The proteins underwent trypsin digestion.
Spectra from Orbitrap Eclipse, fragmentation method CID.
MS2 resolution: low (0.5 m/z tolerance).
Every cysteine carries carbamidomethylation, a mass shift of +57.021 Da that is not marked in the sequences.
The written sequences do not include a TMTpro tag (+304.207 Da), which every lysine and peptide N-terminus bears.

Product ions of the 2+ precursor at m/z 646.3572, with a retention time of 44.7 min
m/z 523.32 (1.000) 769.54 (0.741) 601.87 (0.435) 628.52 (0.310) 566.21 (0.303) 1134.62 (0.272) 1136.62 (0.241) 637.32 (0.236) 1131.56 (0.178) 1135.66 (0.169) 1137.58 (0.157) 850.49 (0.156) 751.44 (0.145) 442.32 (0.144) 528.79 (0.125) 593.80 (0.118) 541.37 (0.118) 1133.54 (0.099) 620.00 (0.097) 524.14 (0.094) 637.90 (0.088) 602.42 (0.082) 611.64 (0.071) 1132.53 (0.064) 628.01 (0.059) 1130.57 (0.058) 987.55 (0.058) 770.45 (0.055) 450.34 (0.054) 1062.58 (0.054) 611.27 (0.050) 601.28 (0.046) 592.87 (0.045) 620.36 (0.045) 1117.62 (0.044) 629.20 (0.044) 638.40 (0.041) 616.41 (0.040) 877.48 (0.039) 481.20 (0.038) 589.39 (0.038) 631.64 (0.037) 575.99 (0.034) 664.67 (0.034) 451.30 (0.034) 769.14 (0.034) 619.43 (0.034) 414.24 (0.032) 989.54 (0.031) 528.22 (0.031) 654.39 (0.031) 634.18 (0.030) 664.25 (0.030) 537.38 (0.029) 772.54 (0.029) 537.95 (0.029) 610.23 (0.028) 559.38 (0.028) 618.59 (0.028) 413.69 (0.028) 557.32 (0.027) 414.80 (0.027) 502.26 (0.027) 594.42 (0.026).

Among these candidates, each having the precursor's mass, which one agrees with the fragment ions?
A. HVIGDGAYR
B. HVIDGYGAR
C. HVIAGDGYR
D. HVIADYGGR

B - HVIDGYGAR. b and y ions matched in the spectrum: 9 for A, 12 for B, 8 for C and 9 for D.

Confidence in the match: very strong
Assignments: 523.32 y5, 769.54 b4, 637.32 precursor-H2O++, 850.49 y8, 751.44 y7, 442.32 b1, 541.37 b2, 524.14 y5 isotope, 770.45 b4 isotope, 620.36 y6-H2O, 1117.62 b8, 989.54 b6, 654.39 b3